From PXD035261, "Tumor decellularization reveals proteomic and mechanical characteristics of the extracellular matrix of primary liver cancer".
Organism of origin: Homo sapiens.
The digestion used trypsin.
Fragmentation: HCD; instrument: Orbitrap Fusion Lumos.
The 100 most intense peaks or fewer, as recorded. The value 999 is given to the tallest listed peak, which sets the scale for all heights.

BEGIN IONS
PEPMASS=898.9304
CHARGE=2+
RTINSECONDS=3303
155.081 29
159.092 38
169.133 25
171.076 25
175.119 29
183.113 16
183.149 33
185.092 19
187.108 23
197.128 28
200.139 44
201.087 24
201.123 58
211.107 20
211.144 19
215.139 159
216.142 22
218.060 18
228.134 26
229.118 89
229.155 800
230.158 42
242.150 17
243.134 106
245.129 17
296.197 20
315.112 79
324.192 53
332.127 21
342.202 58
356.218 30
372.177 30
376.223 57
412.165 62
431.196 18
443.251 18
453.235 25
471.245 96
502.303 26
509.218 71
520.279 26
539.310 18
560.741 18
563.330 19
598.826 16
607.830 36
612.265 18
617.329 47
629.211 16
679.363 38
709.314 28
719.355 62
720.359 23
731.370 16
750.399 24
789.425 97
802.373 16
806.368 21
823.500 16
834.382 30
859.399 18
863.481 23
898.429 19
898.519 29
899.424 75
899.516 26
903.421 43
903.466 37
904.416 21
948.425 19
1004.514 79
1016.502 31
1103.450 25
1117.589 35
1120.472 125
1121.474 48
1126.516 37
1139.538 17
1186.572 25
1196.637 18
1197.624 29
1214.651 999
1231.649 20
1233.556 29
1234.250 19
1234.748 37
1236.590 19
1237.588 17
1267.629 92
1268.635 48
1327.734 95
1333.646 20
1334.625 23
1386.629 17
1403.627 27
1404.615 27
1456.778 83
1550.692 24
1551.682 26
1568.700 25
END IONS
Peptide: C[+57.0215]GPPPPIDNGDITSFPL (confidence 0.99)
Precursor mass error: +0.6 ppm | Explained intensity: 32% | Bonds covered: 11 of 16 | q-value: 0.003 | Neutral mass: 1795.846 Da | Order taken from the database: C1-G2, P6-I7, G10-D11, T13-S14, P16-L17
Annotation:
| m/z | ion |
|---|---|
| 229.155 | y2 |
| 376.223 | y3 |
| 218.060 | b2 |
| 315.112 | b3 |
| 412.165 | b4 |
| 509.218 | b5 |
| 719.355 | b7 |
| 834.382 | b8 |
| 948.425 | b9 |
| 1120.472 | b11 |
| 1233.556 | b12 |
| 1568.700 | b15 |
| 211.144 | y2-18 |
| 1103.450 | b11-17 |
| 1403.627 | b14-18 |
| 1550.692 | b15-18 |
| 1551.682 | b15-17 |
| 502.303 | int PPPPI |
| 520.279 | int PPPID |
| 612.265 | int PIDNGD |
| 617.329 | int PPPPID |
| 230.158 | y2 iso1 |
| 720.359 | b7 iso1 |
| 1121.474 | b11 iso1 |